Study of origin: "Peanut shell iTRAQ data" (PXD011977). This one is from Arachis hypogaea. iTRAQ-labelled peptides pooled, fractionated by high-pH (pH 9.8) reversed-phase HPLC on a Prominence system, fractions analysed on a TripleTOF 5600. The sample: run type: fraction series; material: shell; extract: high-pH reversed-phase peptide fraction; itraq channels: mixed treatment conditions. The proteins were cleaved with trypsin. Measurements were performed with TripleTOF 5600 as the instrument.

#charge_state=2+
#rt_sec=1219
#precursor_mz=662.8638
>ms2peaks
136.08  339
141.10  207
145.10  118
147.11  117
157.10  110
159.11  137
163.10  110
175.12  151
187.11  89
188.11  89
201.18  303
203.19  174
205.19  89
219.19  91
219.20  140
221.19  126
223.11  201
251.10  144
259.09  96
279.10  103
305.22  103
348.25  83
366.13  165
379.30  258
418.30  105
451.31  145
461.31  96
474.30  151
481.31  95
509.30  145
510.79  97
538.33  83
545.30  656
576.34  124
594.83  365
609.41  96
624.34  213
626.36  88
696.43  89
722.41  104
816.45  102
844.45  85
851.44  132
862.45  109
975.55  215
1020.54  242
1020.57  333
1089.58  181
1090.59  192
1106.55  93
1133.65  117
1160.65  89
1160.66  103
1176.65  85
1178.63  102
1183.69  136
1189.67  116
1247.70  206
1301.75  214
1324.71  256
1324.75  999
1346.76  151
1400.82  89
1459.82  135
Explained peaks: y4 474.30; y7 816.45; b2 509.30; b4 722.41; b5 851.44
Proposed peptide: (itraq8)-GFVNEVISR
Match probability: 90%
Modifications: an iTRAQ 8-plex tag on the N-terminus; Molecular formula: C52[13C]7H97N16[15N]O17; Calculated monoisotopic mass: 1323.7454 Da; Precursor mass error: -24.4 ppm; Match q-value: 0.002; Protein's organism: Arachis hypogaea; Observed mass: 1323.713 Da